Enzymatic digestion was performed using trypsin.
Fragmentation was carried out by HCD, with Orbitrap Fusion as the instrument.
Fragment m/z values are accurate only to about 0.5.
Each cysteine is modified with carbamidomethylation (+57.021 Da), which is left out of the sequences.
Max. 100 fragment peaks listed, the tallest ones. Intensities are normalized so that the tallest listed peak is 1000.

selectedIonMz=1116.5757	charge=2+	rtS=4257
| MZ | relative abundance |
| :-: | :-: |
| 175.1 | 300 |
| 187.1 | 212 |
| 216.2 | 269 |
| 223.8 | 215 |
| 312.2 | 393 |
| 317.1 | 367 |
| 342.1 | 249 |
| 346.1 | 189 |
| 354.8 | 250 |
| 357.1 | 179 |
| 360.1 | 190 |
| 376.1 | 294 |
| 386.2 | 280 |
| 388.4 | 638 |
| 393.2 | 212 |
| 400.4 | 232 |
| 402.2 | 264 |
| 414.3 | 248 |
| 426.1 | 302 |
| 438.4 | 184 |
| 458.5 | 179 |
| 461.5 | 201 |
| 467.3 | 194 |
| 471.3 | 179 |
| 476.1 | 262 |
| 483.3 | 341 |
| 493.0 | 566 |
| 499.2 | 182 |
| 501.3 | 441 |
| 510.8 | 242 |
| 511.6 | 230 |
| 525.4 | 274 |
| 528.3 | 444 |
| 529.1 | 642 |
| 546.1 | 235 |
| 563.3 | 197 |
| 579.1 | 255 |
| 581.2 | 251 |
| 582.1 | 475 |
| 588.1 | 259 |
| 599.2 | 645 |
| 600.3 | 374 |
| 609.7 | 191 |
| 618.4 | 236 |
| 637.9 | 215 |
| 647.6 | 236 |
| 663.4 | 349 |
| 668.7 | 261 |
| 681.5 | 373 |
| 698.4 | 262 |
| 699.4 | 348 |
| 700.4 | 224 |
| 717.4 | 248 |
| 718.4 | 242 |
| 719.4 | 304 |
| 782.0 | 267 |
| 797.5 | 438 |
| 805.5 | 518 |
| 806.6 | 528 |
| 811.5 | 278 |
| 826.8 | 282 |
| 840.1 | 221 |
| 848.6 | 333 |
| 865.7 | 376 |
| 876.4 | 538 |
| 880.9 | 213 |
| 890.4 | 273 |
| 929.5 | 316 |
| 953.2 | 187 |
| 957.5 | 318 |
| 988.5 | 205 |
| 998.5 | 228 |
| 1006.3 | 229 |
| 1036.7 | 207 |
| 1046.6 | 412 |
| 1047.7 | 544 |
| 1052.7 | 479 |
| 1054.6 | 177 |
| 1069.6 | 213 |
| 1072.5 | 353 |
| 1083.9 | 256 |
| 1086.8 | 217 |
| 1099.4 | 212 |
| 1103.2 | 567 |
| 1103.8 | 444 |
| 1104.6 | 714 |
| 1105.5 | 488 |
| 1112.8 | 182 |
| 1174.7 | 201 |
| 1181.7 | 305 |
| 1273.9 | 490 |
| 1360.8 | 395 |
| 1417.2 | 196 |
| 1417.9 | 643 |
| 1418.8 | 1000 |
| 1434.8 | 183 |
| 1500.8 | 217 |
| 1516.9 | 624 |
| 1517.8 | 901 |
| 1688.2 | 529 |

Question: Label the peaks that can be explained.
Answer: 175.1: y1, 317.1: y3, 388.4: y4, 647.6: y6, 805.5: y8, 876.4: y9, 1046.6: y11, 1103.8: y12, 1273.9: y14, 1360.8: y15, 1417.9: y16, 1516.9: y17, 216.2: b2, 360.1: b4, 342.1: b4-H2O, 528.3: b6-H2O, 698.4: b8-H2O, 699.4: b8-NH3, 797.5: b9-H2O, 998.5: b12-H2O, 1112.8: b13-NH3

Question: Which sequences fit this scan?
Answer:
* SQGSSVAVVGSGLGGLASACVAAAR (prob. 99%)

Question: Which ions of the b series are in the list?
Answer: b2 and b4.

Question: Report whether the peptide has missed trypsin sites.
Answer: None present.

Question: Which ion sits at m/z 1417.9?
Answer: mz=1417.9; ion=y16; description=the last 16 residues (GSGLGGLASACVAAAR), charge 1+